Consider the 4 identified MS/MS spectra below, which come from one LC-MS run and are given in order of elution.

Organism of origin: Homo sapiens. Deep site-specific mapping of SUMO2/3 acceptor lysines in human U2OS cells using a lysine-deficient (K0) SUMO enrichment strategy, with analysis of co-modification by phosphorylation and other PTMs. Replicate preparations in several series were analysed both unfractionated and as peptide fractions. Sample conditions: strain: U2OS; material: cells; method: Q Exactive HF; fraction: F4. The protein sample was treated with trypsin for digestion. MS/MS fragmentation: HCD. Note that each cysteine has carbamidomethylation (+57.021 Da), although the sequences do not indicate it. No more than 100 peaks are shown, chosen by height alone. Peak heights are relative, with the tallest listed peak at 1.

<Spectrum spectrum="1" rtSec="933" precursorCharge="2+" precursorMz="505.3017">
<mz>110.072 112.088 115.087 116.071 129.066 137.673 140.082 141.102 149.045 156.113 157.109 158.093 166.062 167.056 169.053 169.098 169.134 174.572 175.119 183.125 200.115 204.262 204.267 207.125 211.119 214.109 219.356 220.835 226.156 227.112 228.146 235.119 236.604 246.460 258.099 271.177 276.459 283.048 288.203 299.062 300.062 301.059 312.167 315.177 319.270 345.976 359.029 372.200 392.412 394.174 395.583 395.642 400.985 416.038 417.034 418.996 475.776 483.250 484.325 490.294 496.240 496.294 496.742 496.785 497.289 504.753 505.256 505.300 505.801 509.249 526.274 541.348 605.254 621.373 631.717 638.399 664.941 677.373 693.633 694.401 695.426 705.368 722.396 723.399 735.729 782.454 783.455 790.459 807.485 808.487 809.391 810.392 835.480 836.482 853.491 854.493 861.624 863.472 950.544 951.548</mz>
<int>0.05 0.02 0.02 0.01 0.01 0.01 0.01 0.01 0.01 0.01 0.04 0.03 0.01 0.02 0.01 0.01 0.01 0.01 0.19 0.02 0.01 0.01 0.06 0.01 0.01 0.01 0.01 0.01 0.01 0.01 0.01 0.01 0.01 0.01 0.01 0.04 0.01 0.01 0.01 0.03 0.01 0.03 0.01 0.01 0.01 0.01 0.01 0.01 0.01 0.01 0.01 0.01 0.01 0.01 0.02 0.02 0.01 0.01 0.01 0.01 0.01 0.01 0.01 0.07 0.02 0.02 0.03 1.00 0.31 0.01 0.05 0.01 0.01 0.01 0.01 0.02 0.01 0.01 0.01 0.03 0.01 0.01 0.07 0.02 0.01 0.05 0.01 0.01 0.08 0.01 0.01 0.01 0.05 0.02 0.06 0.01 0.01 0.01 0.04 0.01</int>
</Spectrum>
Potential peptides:
1) RASGPGPVIR [99%]
Calculated mass: 1008.5829 Da; Error: +5.9 ppm; Share of listed intensity explained: 79%; Backbone bonds with an ion: 9 of 9; Source protein: EZH inhibitory protein (EZHIP, Q86X51); Protein's organism: Homo sapiens; Measured neutral mass: 1008.589 Da
Fragment annotation: 175.12 [y1+]; 288.20 [y2+]; 484.33 [y4+]; 541.35 [y5+]; 271.18 [y5++]; 638.40 [y6+]; 695.43 [y7+]; 782.45 [y8+]; 853.49 [y9+]; 228.15 [b2+]; 315.18 [b3+]; 372.20 [b4+]; 526.27 [b6+]; 312.17 [b7++]; 722.40 [b8+]; 835.48 [b9+]; 157.11 [y1-H2O+]; 158.09 [y1-NH3+]; 621.37 [y6-NH3+]; 211.12 [b2-NH3+]; 509.25 [b6-NH3+]; 705.37 [b8-NH3+]; 694.40 [a8+]; 807.49 [a9+]; 496.29 [precursor-H2O++]; 496.79 [precursor-NH3++]; 505.30 [precursor++]; 112.09 [immonium R-NH3]; 497.29 [precursor-NH3++ 13C]; 505.80 [precursor++ 13C]; 723.40 [b8+ 13C]; 783.46 [y8+ 13C]; 808.49 [a9+ 13C]; 836.48 [b9+ 13C]; 854.49 [y9+ 13C]

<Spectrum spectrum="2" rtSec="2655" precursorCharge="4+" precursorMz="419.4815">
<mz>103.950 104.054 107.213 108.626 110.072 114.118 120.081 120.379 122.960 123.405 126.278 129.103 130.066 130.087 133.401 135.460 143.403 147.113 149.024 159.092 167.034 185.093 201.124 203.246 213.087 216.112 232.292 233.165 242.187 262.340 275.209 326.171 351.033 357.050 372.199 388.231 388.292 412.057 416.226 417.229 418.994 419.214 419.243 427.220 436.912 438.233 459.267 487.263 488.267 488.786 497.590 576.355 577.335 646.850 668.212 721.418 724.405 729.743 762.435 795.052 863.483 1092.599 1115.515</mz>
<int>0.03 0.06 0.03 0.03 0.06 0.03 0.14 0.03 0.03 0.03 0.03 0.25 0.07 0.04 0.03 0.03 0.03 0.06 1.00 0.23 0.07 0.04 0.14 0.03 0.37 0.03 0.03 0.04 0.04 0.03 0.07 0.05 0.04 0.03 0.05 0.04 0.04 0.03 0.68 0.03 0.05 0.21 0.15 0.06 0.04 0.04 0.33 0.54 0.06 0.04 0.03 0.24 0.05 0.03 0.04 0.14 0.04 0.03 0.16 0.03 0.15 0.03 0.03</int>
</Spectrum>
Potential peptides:
1) RTTGAPDITWGMLKK [99%]
Calculated mass: 1673.8923 Da; Error: +2.7 ppm; Share of listed intensity explained: 47%; Backbone bonds with an ion: 9 of 14; Source protein: Periphilin-1 (PPHLN1, Q8NEY8); Protein's organism: Homo sapiens; Measured neutral mass: 1673.897 Da
Fragment annotation: 147.11 [y1+]; 275.21 [y2+]; 388.29 [y3+]; 576.36 [y5+]; 762.44 [y6+]; 863.48 [y7+]; 488.79 [y8++]; 416.23 [b4+]; 487.26 [b5+]; 129.10 [y1-H2O+]; 130.09 [y1-NH3+]; 388.23 [a4+]; 459.27 [a5+]; 326.17 [internal-PDI]; 427.22 [internal-PDIT]; 104.05 [immonium M]; 159.09 [immonium W]; 417.23 [b4+ 13C]; 488.27 [b5+ 13C]

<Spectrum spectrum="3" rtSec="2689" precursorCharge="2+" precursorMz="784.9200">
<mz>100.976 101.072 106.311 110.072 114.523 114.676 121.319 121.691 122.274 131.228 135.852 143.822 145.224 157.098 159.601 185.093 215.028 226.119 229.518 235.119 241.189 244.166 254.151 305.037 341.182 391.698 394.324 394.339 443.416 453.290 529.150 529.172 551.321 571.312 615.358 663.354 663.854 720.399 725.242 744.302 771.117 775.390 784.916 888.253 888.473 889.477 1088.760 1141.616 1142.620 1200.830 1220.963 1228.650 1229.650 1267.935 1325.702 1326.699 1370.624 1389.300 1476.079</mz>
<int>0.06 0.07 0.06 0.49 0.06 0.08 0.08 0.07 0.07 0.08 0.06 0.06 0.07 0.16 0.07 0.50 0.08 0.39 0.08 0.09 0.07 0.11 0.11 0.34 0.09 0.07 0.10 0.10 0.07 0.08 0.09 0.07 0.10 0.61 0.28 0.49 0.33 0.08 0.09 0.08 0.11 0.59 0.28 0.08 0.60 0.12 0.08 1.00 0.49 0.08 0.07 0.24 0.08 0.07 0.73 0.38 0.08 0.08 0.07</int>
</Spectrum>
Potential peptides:
1) (carb)-SLPSPGVLCGSARPK [99%]
Calculated mass: 1567.8141 Da; Error: +7.3 ppm; Share of listed intensity explained: 68%; Backbone bonds with an ion: 7 of 14; Source protein: Cyclic AMP-dependent transcription factor ATF-4 (ATF4, P18848); Protein's organism: Homo sapiens; Measured neutral mass: 1567.825 Da
Fragment annotation: 244.17 [y2+]; 615.36 [y6+]; 775.39 [y7+]; 888.47 [y8+]; 1141.62 [y11+]; 571.31 [y11++]; 1228.65 [y12+]; 1325.70 [y13+]; 663.35 [y13++]; 341.18 [b3+]; 226.12 [b2-H2O+]; 784.92 [precursor++]; 157.10 [internal-GV]; 185.09 [internal-PS]; 254.15 [internal-PGV]; 551.32 [internal-PSPGVL]; 663.85 [y13++ 13C]; 889.48 [y8+ 13C]; 1142.62 [y11+ 13C]; 1229.65 [y12+ 13C]; 1326.70 [y13+ 13C]

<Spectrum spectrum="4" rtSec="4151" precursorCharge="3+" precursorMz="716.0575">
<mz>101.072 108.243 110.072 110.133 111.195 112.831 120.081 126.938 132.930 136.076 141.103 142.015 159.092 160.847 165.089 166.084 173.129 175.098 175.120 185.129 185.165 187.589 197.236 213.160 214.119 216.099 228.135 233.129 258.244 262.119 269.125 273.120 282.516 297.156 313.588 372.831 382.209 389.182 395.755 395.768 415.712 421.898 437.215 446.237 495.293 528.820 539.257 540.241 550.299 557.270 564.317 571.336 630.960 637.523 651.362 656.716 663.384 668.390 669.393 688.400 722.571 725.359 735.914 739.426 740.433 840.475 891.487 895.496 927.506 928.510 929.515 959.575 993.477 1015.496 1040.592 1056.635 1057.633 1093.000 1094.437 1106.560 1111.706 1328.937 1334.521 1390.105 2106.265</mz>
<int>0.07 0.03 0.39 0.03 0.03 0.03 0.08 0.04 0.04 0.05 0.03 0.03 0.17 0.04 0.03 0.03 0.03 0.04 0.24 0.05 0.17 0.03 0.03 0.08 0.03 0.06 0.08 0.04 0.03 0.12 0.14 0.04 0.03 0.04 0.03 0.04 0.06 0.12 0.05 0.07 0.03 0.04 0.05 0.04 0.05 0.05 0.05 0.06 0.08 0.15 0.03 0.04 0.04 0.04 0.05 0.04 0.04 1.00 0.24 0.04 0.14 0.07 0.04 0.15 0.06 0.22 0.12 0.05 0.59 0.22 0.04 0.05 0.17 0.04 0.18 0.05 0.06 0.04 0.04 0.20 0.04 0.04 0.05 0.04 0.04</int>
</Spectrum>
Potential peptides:
1) INNSQPAPGNILSTAPPWLR [98%]
Calculated mass: 2145.1331 Da; Error: +8.2 ppm; Share of listed intensity explained: 59%; Backbone bonds with an ion: 11 of 19; Source protein: Sarcoma antigen 1 (SAGE1, Q9NXZ1); Protein's organism: Homo sapiens; Measured neutral mass: 2145.151 Da
Fragment annotation: 175.12 [y1+]; 571.34 [y4+]; 668.39 [y5+]; 739.43 [y6+]; 840.48 [y7+]; 927.51 [y8+]; 1040.59 [y9+]; 228.14 [b2+]; 557.27 [b5+]; 725.36 [b7+]; 993.48 [b10+]; 1106.56 [b11+]; 651.36 [y5-NH3+]; 539.26 [b5-H2O+]; 540.24 [b5-NH3+]; 216.10 [internal-SQ]; 269.13 [internal-PGN]; 297.16 [internal-QPA]; 382.21 [internal-PGNI]; 437.22 [internal-PAPGN]; 495.29 [internal-PGNIL]; 550.30 [internal-PAPGNI]; 101.07 [immonium Q]; 159.09 [immonium W]; 669.39 [y5+ 13C]; 740.43 [y6+ 13C]; 928.51 [y8+ 13C]; 929.52 [y8+ 13C2]